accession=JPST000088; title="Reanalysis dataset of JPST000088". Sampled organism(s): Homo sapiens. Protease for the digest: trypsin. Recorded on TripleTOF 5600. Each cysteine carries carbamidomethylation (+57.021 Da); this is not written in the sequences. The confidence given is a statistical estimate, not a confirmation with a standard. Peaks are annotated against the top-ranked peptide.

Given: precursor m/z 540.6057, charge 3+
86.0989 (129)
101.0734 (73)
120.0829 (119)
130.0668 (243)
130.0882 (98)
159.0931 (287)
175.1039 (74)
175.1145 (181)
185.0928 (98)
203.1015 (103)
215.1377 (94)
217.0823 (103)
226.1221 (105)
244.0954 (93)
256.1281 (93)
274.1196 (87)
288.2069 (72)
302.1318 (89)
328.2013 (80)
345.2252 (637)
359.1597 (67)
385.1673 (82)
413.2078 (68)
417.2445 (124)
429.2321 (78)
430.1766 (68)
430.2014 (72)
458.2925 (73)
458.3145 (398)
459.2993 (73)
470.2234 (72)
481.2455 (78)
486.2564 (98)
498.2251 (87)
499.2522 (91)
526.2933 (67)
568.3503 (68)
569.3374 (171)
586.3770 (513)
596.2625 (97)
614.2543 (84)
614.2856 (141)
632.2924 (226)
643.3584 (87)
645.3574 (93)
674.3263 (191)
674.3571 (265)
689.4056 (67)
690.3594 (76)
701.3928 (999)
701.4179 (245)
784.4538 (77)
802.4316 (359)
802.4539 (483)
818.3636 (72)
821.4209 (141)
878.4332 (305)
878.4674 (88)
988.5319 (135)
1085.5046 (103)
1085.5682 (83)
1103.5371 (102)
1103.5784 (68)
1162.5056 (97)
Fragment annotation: 86.0989 (imm(L/I)), 159.0931 (imm(W)), 185.0928 (b2-H2O), 203.1015 (b2), 217.0823 (internal TD), 244.0954 (internal DQ), 256.1281 (b3-H2O), 288.2069 (y2), 328.2013 (y3-NH3), 345.2252 (y3), 359.1597 (internal GSVD), 458.3145 (y4), 486.2564 (y8-NH3++), 499.2522 (b6-H2O), 569.3374 (y5-NH3), 586.3770 (y5), 614.2856 (b7-H2O), 632.2924 (b7), 701.3928 (y6), 802.4316 (y7), 818.3636 (b8), 988.5319 (y8), 1103.5371 (y9), 1162.5056 (b11)
Match: TTAGSVDWTDQLGLR (almost certain)
Modified residues: none | Elemental formula: C69H110N20O25 | Share of listed intensity explained: 52% | Backbone bonds with an ion: 9 of 14 | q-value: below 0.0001 | Source protein: 182 kDa tankyrase-1-binding protein (TNKS1BP1, Q9C0C2) | Protein's organism: Homo sapiens | Observed mass: 1618.795 Da